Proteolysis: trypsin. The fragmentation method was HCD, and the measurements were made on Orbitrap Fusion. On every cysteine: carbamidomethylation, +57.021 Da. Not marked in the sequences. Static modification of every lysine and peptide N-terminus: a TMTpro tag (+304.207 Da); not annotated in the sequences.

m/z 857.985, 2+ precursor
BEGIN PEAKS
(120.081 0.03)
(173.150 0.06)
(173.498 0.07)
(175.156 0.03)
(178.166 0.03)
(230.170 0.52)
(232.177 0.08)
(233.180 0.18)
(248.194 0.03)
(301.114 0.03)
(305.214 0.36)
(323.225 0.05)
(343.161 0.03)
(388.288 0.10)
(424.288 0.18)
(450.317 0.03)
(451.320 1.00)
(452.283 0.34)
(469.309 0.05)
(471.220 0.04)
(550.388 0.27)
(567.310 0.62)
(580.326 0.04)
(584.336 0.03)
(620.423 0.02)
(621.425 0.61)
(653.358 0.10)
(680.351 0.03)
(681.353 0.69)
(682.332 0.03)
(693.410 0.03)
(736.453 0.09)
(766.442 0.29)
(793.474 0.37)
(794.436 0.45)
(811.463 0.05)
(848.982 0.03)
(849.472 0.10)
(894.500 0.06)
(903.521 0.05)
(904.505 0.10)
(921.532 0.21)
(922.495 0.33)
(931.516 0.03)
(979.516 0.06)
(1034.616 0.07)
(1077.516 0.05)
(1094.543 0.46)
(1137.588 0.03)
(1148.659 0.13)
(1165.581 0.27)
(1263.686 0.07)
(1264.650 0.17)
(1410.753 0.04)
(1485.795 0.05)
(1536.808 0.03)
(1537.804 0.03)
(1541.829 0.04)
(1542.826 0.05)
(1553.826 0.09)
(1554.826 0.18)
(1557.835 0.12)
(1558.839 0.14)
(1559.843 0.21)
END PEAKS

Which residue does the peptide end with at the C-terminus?
K (lysine).

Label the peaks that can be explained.
120.08: immonium F
301.11: int. QGD
305.21: cleaved tag
343.16: int. DNI
424.29: a1
451.32: y1
452.28: b1
471.22: int. DNIQ
550.39: y2
567.31: b2
621.43: y3
653.36: a3
681.35: b3
736.45: y4
766.44: a4
793.47: y5
794.44: b4
848.98: precursor-H2O^2+
849.47: precursor-NH3^2+
894.50: a5
903.52: y6-H2O
904.51: y6-NH3
921.53: y6
922.50: b5
979.52: b6
1034.62: y7
1077.52: b7-NH3
1094.54: b7
1137.59: a8
1148.66: y8
1165.58: b8
1263.69: y9
1264.65: b9

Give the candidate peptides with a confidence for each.
FDNIQGDAVK
Probability correct: 0.99

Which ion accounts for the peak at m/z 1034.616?
At m/z 1034.616 the ion is y7, which denotes the last 7 residues (IQGDAVK), charge 1+.

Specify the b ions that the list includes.
b1, b2, b3, b4, b5, b6, b7, b8 and b9.

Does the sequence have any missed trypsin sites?
No missed cleavages.

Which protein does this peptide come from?
Trafficking protein particle complex subunit 12 (Trappc12, D3ZE49), residues 407 to 416; the same sequence is also encoded elsewhere (other genes: 1).